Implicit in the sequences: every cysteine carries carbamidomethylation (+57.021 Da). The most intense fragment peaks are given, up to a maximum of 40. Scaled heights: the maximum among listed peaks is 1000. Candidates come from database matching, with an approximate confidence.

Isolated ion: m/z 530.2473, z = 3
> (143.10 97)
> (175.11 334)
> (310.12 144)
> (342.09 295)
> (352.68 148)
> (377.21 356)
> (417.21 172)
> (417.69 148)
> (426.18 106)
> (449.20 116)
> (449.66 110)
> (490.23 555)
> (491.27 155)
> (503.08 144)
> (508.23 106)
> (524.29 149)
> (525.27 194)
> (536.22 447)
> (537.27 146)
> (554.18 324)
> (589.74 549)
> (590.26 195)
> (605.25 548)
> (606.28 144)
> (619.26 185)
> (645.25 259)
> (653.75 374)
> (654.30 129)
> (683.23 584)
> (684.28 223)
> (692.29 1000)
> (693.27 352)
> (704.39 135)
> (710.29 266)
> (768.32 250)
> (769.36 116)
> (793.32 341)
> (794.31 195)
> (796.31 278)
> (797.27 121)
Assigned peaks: {"175.11": "y1 +R", "377.21": "y3 +SD", "490.23": "y4 +I", "605.25": "y5 +D", "692.29": "y6 +S", "793.32": "y7 +T", "536.22": "b4", "683.23": "b5 +M(+15.99)", "342.09": "b5^2", "796.31": "b6 +L", "449.20": "b7^2 +T", "704.39": "y12-H2O^2", "508.23": "a4", "524.29": "parent-H2O^3", "491.27": "y4+i", "537.27": "b4+i", "606.28": "y5+i", "684.28": "b5+i", "693.27": "y6+i", "794.31": "y7+i", "797.27": "b6+i"}
Assignment: YRSEM(+15.99)LTSDISDR (0.99)
Elemental formula: C64H105N19O26S; Theoretical neutral mass: 1587.7199 Da; Mass error: +0.1 ppm; Share of listed intensity explained: 63%; Bond coverage: 8 of 12; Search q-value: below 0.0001; Source protein: 4-alpha-glucanotransferase (Tery_1296, Q116E8); Species: Trichodesmium erythraeum; Observed mass: 1587.720 Da; Stretches of unproven order: Y1-E4, S11-D12

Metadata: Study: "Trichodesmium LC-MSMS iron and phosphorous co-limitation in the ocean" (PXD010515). The sample was prepared from Trichodesmium erythraeum IMS101. Sample details: strain: IMS101. Cleavage enzyme: trypsin. The instrument used was Orbitrap Fusion. Expect fragment mass errors of up to 0.5 m/z.